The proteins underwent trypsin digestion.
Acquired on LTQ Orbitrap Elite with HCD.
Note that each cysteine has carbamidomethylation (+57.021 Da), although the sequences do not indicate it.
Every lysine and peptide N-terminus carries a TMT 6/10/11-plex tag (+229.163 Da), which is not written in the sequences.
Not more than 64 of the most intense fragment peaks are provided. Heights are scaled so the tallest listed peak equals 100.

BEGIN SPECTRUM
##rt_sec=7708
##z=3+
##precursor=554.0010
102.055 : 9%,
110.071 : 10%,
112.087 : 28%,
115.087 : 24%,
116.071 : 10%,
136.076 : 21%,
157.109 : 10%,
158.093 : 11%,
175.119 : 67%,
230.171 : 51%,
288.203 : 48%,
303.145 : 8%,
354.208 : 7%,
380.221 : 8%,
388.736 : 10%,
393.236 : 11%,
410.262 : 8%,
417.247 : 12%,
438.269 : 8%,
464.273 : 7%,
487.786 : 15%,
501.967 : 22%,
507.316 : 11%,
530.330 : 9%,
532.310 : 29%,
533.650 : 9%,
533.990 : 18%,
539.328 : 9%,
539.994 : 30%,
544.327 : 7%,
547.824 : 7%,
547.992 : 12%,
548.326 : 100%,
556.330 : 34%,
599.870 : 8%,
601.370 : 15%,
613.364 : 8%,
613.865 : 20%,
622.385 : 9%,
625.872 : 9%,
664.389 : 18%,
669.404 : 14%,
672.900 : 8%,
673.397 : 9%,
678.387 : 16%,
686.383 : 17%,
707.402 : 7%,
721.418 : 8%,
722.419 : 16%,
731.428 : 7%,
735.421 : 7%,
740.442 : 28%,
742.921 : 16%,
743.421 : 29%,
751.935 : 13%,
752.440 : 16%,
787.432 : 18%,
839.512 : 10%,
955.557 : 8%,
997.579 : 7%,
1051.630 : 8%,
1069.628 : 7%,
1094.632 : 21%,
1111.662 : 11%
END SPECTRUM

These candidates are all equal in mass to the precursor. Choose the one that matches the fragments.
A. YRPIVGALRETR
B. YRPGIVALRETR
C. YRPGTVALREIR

Option C. b and y ion matches: 4 for A, 4 for B and 9 for C.

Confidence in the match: 99%
Peak annotations: precursor-NH3+++ at 548.326; y1 at 175.119; tag ion at 230.171; y2 at 288.203; y10++ at 556.330; b2-NH3 at 532.310; imm(R-NH3) at 112.087; y6-NH3 at 740.442; y10-NH3 at 1094.632; imm(Y) at 136.076; b9-NH3++ at 613.865; b5-NH3 at 787.432; b4-NH3 at 686.383; b10-NH3++ at 678.387; b7++ at 487.786; y5-NH3 at 669.404; precursor-H2O+++ at 547.992; y3 at 417.247; y1-NH3 at 158.093; b1 at 393.236; y10 at 1111.662; y1-H2O at 157.109; y7-NH3 at 839.512; b9++ at 622.385; imm(E) at 102.055; y11-NH3++ at 625.872; b8-H2O at 1069.628; y10-NH3++ at 547.824; y9-NH3 at 997.579; b8++ at 544.327